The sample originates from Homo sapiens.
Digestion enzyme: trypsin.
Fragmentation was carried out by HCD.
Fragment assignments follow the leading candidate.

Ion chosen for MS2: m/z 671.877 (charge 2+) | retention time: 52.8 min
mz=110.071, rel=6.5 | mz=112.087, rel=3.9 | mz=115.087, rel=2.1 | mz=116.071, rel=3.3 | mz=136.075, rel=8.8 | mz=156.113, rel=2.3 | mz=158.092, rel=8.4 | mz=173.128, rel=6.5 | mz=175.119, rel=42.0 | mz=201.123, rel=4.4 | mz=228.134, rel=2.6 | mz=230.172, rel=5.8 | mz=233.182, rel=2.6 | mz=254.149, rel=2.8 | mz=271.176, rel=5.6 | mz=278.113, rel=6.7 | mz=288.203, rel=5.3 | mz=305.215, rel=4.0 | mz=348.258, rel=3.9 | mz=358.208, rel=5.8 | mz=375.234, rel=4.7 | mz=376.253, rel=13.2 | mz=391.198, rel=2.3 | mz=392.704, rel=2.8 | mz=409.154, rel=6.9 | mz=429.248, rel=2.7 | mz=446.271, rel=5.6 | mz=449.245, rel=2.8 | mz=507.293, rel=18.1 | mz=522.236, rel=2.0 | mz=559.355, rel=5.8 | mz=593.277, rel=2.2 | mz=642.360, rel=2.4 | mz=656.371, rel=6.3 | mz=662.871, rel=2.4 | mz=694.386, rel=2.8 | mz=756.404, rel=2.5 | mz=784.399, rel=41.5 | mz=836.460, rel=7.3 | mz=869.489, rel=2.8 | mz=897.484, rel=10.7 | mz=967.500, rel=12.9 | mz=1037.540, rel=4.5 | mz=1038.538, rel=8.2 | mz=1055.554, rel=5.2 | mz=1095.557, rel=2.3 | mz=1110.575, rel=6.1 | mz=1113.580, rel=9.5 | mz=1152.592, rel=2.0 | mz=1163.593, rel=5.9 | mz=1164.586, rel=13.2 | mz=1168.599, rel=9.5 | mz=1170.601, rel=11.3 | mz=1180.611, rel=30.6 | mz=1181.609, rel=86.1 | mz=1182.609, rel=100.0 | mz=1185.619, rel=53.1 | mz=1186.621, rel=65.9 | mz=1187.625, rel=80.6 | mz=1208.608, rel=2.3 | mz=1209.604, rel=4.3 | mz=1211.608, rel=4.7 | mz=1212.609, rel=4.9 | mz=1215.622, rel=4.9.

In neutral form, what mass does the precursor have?
Mass (neutral) 1341.739 Da, computed as (m/z − 1.00728) × 2.

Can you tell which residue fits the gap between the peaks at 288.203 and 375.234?
A difference of 87.031 is observed; it matches serine (S), residue mass 87.032.

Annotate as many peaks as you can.
175.119	y1
288.203	y2
375.234	y3
446.271	y4
559.355	y5
836.460	y7
967.500	y8
376.253	b1
507.293	b2
784.399	b4
897.484	b5
1055.554	b7
158.092	y1-NH3
271.176	y2-NH3
358.208	y3-NH3
429.248	y4-NH3
656.371	y6-NH3
1037.540	b7-H2O
1038.538	b7-NH3
348.258	a1
642.360	a3
756.404	a4
869.489	a5
662.871	prec-H2O²⁺
391.198	int. YNL
409.154	int. MYN
522.236	int. MYNL
112.087	imm(R-NH3)
136.075	imm(Y)
305.215	tag ion

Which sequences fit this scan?
[TMTpro]-AMYNLASLR - confident, 99%

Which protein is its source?
ATP-dependent RNA helicase DHX30 (DHX30, Q7L2E3), residues 328 to 336.

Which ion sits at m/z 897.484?
The ion at m/z 897.484 is b5, corresponding to the first 5 residues (AMYNL), charge 1+.

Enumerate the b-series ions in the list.
b1, b2, b4, b5 and b7.